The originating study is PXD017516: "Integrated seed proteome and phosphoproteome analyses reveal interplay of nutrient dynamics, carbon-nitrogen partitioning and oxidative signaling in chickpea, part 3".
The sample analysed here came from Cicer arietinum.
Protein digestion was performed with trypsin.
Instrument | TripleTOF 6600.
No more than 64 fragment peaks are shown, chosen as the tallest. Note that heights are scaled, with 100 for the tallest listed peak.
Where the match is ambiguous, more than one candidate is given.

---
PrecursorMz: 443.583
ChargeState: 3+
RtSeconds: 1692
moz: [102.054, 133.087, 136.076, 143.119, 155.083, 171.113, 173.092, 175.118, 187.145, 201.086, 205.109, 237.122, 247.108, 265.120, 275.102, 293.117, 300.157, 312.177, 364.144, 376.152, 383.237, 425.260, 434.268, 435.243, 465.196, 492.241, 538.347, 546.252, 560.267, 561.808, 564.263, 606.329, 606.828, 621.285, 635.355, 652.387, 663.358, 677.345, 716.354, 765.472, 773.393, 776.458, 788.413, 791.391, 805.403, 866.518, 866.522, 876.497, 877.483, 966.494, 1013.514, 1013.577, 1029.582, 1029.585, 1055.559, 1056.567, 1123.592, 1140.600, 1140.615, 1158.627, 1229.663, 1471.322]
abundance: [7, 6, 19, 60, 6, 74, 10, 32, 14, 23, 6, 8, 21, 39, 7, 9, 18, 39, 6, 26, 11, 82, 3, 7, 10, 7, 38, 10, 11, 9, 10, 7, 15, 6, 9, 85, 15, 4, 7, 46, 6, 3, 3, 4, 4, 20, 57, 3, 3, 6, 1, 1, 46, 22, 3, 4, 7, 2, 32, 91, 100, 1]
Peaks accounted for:
ion	m/z
y1 +R	175.118
y2 +H	312.177
y3 +L	425.260
y4 +L	538.347
y5 +N	652.387
y6 +L	765.472
y6^2	383.237
y7 +T	866.522
y8 +Y	1029.585
y9 +E	1158.627
y10 +A	1229.663
b2 +VA	171.113
b3 +E	300.157
b5 +YT	564.263
b6 +L	677.345
b7 +N	791.391
y5-17	635.355
y9-18	1140.615
y10-18^2	606.329
y10-17^2	606.828
b5-18	546.252
b7-18	773.393
a2	143.119
internal AE-28	173.092
internal AE	201.086
internal YT-28	237.122
internal YT-18	247.108
internal YT	265.120
internal AEYT	465.196
internal YTLN	492.241
Imm-E	102.054
Imm-Y	136.076
Putative peptide: VAEYTLNLLHR
Confidence in the match: 99%
Modifications: none; Calculated mass: 1327.7248 Da; Explained intensity: 80%; Cleavages seen: 10 of 10; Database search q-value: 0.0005; Taxon: Cicer arietinum